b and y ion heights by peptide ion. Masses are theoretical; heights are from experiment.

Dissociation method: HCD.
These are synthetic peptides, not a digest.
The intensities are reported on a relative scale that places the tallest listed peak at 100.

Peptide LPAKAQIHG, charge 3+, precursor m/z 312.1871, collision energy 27
```
[211.144, 3] "b2"
[213.098, 100] "y2"
[326.182, 28] "y3"
[327.190, 38] "y6(2+)"
[362.709, 58] "y7(2+)"
[411.235, 83] "y8(2+)"
[454.241, 11] "y4"
[525.278, 89] "y5"
[609.372, 9] "b6"
[653.373, 71] "y6"
[724.410, 71] "y7"
```

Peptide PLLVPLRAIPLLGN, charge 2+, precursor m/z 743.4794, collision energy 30
```
[133.061, 19] "y1"
[190.082, 17] "y2"
[211.144, 89] "b2"
[303.166, 17] "y3"
[324.228, 100] "b3"
[416.250, 3] "y4"
[423.297, 22] "b4"
[430.789, 3] "b8(2+)"
[487.331, 11] "b9(2+)"
[513.303, 27] "y5"
[535.858, 14] "b10(2+)"
[592.400, 7] "b11(2+)"
[626.387, 1] "y6"
[789.535, 2] "b7"
[860.572, 7] "b8"
[966.609, 1] "y9"
[973.656, 38] "b9"
[1063.662, 72] "y10"
[1162.731, 15] "y11"
[1183.792, 18] "b11"
[1275.815, 17] "y12"
[1296.877, 7] "b12"
[1353.898, 2] "b13"
[1388.899, 2] "y13"
```

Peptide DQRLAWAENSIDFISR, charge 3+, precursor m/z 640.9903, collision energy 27
```
[175.119, 5] "y1"
[244.093, 5] "b2"
[262.151, 12] "y2"
[375.235, 10] "y3"
[375.711, 2] "y6(2+)"
[385.701, 6] "b6(2+)"
[400.194, 3] "b3"
[419.227, 1] "y7(2+)"
[421.219, 10] "b7(2+)"
[476.248, 3] "y8(2+)"
[485.741, 8] "b8(2+)"
[513.278, 5] "b4"
[522.303, 27] "y4"
[542.762, 4] "b9(2+)"
[584.315, 29] "b5"
[586.278, 23] "b10(2+)"
[637.330, 100] "y5"
[669.328, 2] "y11(2+)"
[750.414, 32] "y6"
[761.388, 1] "y13(2+)"
[770.394, 30] "b6"
[837.446, 24] "y7"
[841.432, 31] "b7"
[951.489, 27] "y8"
[970.474, 22] "b8"
[1080.532, 8] "y9"
[1084.517, 5] "b9"
[1151.569, 3] "y10"
[1171.549, 8] "b10"
```

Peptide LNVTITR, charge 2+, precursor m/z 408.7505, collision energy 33
```
[175.119, 43] "y1"
[228.134, 62] "b2"
[276.167, 17] "y2"
[327.203, 4] "b3"
[389.251, 48] "y3"
[490.298, 100] "y4"
[589.367, 92] "y5"
[703.410, 71] "y6"
```

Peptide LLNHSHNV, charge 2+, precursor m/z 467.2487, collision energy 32
```
[118.086, 12] "y1"
[227.175, 48] "b2"
[232.129, 39] "y2"
[297.143, 16] "y5(2+)"
[351.688, 36] "b6(2+)"
[354.165, 33] "y6(2+)"
[369.188, 50] "y3"
[408.709, 77] "b7(2+)"
[410.707, 38] "y7(2+)"
[456.220, 65] "y4"
[565.309, 28] "b5"
[593.279, 53] "y5"
[702.368, 27] "b6"
[707.322, 100] "y6"
[820.406, 39] "y7"
```

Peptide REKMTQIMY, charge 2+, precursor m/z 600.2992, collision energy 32
```
[182.081, 56] "y1"
[286.151, 9] "b2"
[313.122, 64] "y2"
[323.671, 5] "b5(2+)"
[387.700, 27] "b6(2+)"
[414.246, 11] "b3"
[444.242, 52] "b7(2+)"
[509.762, 12] "b8(2+)"
[545.286, 23] "b4"
[646.334, 18] "b5"
[774.393, 100] "b6"
[887.477, 84] "b7"
[1018.517, 18] "b8"
```

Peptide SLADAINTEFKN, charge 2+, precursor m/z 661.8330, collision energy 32
```
[133.061, 11] "y1"
[201.123, 100] "b2"
[261.156, 36] "y2"
[272.160, 19] "b3"
[387.187, 16] "b4"
[408.224, 28] "y3"
[458.225, 22] "b5"
[537.267, 12] "y4"
[571.309, 6] "b6"
[638.314, 20] "y5"
[752.357, 52] "y6"
[865.441, 31] "y7"
[936.479, 33] "y8"
[1051.505, 41] "y9"
[1122.543, 68] "y10"
```

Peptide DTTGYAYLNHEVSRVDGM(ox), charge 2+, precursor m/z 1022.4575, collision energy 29
```
[375.151, 14] "b4"
[538.214, 29] "b5"
[593.271, 14] "y5"
[609.251, 29] "b6"
[680.303, 29] "y6"
[718.335, 43] "y12(2+)"
[753.854, 14] "y13(2+)"
[772.315, 29] "b7"
[779.372, 29] "y7"
[835.386, 14] "y14(2+)"
[863.896, 29] "y15(2+)"
[908.414, 29] "y8"
[911.424, 100] "b16(2+)"
[914.420, 43] "y16(2+)"
[939.935, 29] "b17(2+)"
[964.944, 57] "y17(2+)"
[1045.473, 43] "y9"
[1159.516, 57] "y10"
[1272.600, 29] "y11"
[1364.612, 14] "b12"
[1435.663, 29] "y12"
```

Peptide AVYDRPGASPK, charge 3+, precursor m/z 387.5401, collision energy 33
```
[147.113, 32] "y1"
[171.113, 16] "b2"
[244.166, 100] "y2"
[331.198, 8] "y3"
[356.709, 19] "y7(2+)"
[414.222, 15] "y8(2+)"
[459.256, 2] "y5"
[495.754, 73] "y9(2+)"
[545.288, 7] "y10(2+)"
[556.309, 19] "y6"
[712.410, 3] "y7"
[759.378, 2] "b7"
[827.437, 10] "y8"
[990.500, 3] "y9"
```

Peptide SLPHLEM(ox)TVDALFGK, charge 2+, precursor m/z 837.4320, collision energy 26
```
[147.113, 1] "y1"
[201.123, 1] "b2"
[204.134, 5] "y2"
[351.203, 7] "y3"
[435.235, 4] "b4"
[464.287, 2] "y4"
[535.324, 4] "y5"
[548.319, 4] "b5"
[570.274, 1] "b10(2+)"
[605.792, 2] "b11(2+)"
[650.351, 2] "y6"
[677.362, 2] "b6"
[688.848, 2] "y12(2+)"
[737.374, 100] "y13(2+)"
[793.916, 1] "y14(2+)"
[824.397, 1] "b7"
[850.467, 1] "y8"
[997.502, 2] "y9"
[1126.545, 5] "y10"
[1139.540, 2] "b10"
[1210.577, 2] "b11"
[1239.629, 5] "y11"
[1323.661, 3] "b12"
[1376.688, 2] "y12"
[1470.730, 1] "b13"
[1473.741, 1] "y13"
```

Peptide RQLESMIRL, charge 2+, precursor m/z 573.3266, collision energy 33
```
[507.779, 75] "b8(2+)"
[527.294, 50] "b4"
[614.326, 50] "b5"
[619.360, 50] "y5"
[745.366, 100] "b6"
[858.450, 50] "b7"
[861.486, 25] "y7"
[989.545, 50] "y8"
```

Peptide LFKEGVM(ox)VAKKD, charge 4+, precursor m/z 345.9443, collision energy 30
```
[134.045, 18] "y1"
[261.160, 3] "b2"
[262.140, 100] "y2"
[280.674, 8] "y5(2+)"
[337.697, 2] "b6(2+)"
[354.191, 30] "y6(2+)"
[374.206, 17] "y10(3+)"
[390.235, 49] "y3"
[403.726, 7] "y7(2+)"
[423.229, 29] "y11(3+)"
[432.236, 24] "y8(2+)"
[461.272, 79] "y4"
[496.758, 32] "y9(2+)"
[560.340, 47] "y5"
[560.805, 34] "y10(2+)"
[707.376, 19] "y6"
[806.444, 1] "y7"
[863.466, 5] "y8"
[992.508, 3] "y9"
```

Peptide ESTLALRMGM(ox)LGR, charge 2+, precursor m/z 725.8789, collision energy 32
```
[175.119, 75] "y1"
[318.130, 25] "b3"
[661.358, 100] "y12(2+)"
[771.436, 25] "b7"
```

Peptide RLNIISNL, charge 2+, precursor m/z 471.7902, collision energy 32
```
[132.102, 25] "y1"
[246.145, 10] "y2"
[249.163, 2] "b4(2+)"
[333.177, 3] "y3"
[349.221, 5] "b6(2+)"
[384.235, 25] "b3"
[497.319, 100] "b4"
[610.404, 40] "b5"
[697.436, 23] "b6"
[811.478, 26] "b7"
```